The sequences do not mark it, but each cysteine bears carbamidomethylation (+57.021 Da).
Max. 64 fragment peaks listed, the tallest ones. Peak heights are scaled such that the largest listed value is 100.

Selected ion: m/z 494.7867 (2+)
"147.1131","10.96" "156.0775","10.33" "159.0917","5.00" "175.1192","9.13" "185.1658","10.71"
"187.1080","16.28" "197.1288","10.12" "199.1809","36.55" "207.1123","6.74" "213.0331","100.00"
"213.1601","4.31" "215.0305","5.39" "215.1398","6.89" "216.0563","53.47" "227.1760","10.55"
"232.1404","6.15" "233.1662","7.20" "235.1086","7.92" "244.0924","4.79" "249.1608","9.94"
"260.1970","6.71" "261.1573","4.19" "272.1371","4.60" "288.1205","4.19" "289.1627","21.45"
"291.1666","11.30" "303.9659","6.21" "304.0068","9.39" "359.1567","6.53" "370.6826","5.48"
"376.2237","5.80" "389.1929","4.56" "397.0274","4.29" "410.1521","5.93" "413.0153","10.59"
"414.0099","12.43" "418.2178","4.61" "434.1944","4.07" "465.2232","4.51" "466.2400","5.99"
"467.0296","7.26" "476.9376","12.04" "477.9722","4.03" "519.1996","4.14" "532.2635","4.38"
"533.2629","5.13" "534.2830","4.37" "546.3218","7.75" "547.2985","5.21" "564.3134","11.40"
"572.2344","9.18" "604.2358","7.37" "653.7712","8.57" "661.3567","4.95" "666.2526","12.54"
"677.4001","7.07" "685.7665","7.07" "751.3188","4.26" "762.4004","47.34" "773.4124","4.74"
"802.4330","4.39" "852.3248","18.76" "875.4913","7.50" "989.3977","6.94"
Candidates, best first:
  IITDAAISGK: confident, 99%
Modified residues: none | Molecular formula: C43H77N11O15 | Theoretical neutral mass: 987.5601 Da | Precursor mass error: -1.2 ppm | Matched intensity: 24% | Bonds covered: 6 of 9 | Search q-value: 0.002 | From protein: Long-chain-fatty-acid--CoA ligase 3b isoform X1 (acsl3b, A0AC58GXG5) | Residues: 652-661
Matched peaks:
"147.1131","10.96"[y(1)] "156.0775","10.33"[?] "159.0917","5.00"[?] "175.1192","9.13"[?] "185.1658","10.71"[?]
"187.1080","16.28"[y(2)-NH3] "197.1288","10.12"[?] "199.1809","36.55"[a(2)] "207.1123","6.74"[?] "213.0331","100.00"[?]
"213.1601","4.31"[?] "215.0305","5.39"[?] "215.1398","6.89"[?] "216.0563","53.47"[?] "227.1760","10.55"[b(2)]
"232.1404","6.15"[?] "233.1662","7.20"[?] "235.1086","7.92"[?] "244.0924","4.79"[?] "249.1608","9.94"[?]
"260.1970","6.71"[?] "261.1573","4.19"[?] "272.1371","4.60"[?] "288.1205","4.19"[internal TDA] "289.1627","21.45"[?]
"291.1666","11.30"[y(3)] "303.9659","6.21"[?] "304.0068","9.39"[?] "359.1567","6.53"[internal TDAA] "370.6826","5.48"[?]
"376.2237","5.80"[?] "389.1929","4.56"[?] "397.0274","4.29"[?] "410.1521","5.93"[?] "413.0153","10.59"[?]
"414.0099","12.43"[?] "418.2178","4.61"[?] "434.1944","4.07"[?] "465.2232","4.51"[?] "466.2400","5.99"[?]
"467.0296","7.26"[?] "476.9376","12.04"[?] "477.9722","4.03"[?] "519.1996","4.14"[?] "532.2635","4.38"[?]
"533.2629","5.13"[?] "534.2830","4.37"[?] "546.3218","7.75"[y(6)] "547.2985","5.21"[?] "564.3134","11.40"[?]
"572.2344","9.18"[?] "604.2358","7.37"[?] "653.7712","8.57"[?] "661.3567","4.95"[y(7)] "666.2526","12.54"[?]
"677.4001","7.07"[?] "685.7665","7.07"[?] "751.3188","4.26"[?] "762.4004","47.34"[y(8)] "773.4124","4.74"[?]
"802.4330","4.39"[?] "852.3248","18.76"[?] "875.4913","7.50"[y(9)] "989.3977","6.94"[?]

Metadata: Sample from Danio rerio. Recorded for this sample: material: photoreceptor outer segments (retina); genotype: wild type sibling; time: adult, 5 months; extract: sucrose gradient enriched outer segments. The protease here was trypsin. Which instrument and fragmentation? Q Exactive HF and HCD.